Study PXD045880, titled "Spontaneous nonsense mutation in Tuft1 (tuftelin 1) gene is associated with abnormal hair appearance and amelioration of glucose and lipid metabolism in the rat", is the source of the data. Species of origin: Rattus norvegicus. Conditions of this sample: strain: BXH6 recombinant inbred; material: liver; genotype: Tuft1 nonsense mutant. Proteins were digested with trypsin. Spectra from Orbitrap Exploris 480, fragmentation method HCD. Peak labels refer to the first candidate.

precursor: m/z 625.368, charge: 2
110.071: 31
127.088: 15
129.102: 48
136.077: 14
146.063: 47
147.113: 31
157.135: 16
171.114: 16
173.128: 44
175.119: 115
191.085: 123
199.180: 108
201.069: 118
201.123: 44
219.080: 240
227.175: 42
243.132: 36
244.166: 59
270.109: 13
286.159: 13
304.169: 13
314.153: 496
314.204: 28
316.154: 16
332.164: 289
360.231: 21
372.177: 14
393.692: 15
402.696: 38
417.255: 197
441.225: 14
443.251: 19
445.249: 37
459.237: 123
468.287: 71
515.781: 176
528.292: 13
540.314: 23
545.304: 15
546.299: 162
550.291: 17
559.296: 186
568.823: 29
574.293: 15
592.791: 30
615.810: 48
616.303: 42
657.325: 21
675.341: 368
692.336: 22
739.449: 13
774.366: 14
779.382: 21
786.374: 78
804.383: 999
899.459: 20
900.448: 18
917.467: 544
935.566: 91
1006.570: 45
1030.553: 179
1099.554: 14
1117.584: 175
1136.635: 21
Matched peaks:
| m/z | ion |
|---|---|
| 147.113 | y1 |
| 244.166 | y2 |
| 739.449 | y6 |
| 935.566 | y8 |
| 468.287 | y8(2+) |
| 540.314 | y10(2+) |
| 1136.635 | y11 |
| 568.823 | y11(2+) |
| 171.114 | b2 |
| 1006.570 | b10 |
| 129.102 | y1-H2O |
Proposed sequence: LGGSPVERPLPK [90%]
Explained intensity: 8%
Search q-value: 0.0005
Residues the ladder does not order: G3-S4, P5-V6, E7-L10